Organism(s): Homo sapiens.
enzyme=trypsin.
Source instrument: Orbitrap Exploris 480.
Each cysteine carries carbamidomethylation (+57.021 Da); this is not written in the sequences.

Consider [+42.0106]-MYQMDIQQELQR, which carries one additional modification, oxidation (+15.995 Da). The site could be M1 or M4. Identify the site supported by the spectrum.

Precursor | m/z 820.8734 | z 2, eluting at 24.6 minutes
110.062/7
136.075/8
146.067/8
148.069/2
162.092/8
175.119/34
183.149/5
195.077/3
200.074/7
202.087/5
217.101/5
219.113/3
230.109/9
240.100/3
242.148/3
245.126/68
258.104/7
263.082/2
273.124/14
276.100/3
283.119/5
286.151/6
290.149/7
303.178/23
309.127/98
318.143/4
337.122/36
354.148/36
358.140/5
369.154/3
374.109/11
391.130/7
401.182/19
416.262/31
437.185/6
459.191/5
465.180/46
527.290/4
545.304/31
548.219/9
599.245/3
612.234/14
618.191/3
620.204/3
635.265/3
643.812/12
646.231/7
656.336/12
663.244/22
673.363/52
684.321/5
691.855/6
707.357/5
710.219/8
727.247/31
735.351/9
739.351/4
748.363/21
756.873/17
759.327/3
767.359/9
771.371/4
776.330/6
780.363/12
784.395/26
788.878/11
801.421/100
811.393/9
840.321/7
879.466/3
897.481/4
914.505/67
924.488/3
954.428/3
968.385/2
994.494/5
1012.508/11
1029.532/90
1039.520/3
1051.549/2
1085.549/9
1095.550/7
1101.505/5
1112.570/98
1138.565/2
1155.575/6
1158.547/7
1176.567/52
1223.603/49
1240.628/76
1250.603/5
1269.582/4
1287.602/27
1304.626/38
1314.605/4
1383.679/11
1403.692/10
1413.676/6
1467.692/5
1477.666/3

site: M4 | peptide: [+42.0106]-MYQM[+15.9949]DIQQELQR. What is seen for b3 at 465.180, y9 at 1176.567 and y10 at 1304.626 fits M4 and does not fit M1.

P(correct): 0.85
Assigned peaks: 175.119 y1; 303.178 y2; 416.262 y3; 545.304 y4; 673.363 y5; 801.421 y6; 914.505 y7; 1029.532 y8; 1176.567 y9; 1304.626 y10; 1467.692 y11; 337.122 b2; 465.180 b3; 727.247 b5; 840.321 b6; 968.385 b7; 286.151 y2-NH3; 527.290 y4-H2O; 656.336 y5-NH3; 784.395 y6-NH3; 897.481 y7-NH3; 1012.508 y8-NH3; 1112.570 y9-CH4SO; 1158.547 y9-H2O; 1240.628 y10-CH4SO; 1287.602 y10-NH3; 643.812 y10-H2O²⁺; 1403.692 y11-CH4SO; 548.219 b4-CH4SO; 663.244 b5-CH4SO; 710.219 b5-NH3; 776.330 b6-CH4SO; 309.127 a2; 437.185 a3; 788.878 precursor-CH4SO²⁺; 242.148 int(IQ); 276.100 int(QM[+15.9949]); 391.130 int(QM[+15.9949]D); 136.075 immonium Y